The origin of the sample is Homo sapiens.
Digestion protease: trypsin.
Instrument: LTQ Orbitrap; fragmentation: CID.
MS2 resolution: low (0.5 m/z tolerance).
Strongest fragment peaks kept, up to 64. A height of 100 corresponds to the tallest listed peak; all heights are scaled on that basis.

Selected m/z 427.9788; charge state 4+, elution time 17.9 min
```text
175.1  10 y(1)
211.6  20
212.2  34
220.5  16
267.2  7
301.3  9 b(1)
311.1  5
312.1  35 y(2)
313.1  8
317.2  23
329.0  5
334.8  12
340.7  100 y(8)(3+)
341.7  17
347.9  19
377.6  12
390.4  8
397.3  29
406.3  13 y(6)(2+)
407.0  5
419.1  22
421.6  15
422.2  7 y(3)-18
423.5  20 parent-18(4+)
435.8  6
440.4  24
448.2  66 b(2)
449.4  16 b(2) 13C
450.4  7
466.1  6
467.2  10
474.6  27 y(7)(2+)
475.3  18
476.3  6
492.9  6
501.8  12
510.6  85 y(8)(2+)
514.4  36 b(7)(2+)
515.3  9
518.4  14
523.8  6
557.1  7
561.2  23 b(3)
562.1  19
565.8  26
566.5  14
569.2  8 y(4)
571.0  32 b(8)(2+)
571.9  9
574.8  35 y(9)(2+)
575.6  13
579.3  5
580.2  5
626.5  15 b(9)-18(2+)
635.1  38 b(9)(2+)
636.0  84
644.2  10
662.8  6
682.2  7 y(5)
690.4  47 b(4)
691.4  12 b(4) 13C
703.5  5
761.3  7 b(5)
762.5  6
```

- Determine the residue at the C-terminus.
  Arginine, symbol R.

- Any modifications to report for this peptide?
  Yep: a TMT 6/10/11-plex tag on the N-terminus.

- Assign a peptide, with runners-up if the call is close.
  [TMT6plex]-AFLEAHELEQHR, 0.99

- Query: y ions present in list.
  y1, y2, y4, y5, y6, y7, y8 and y9.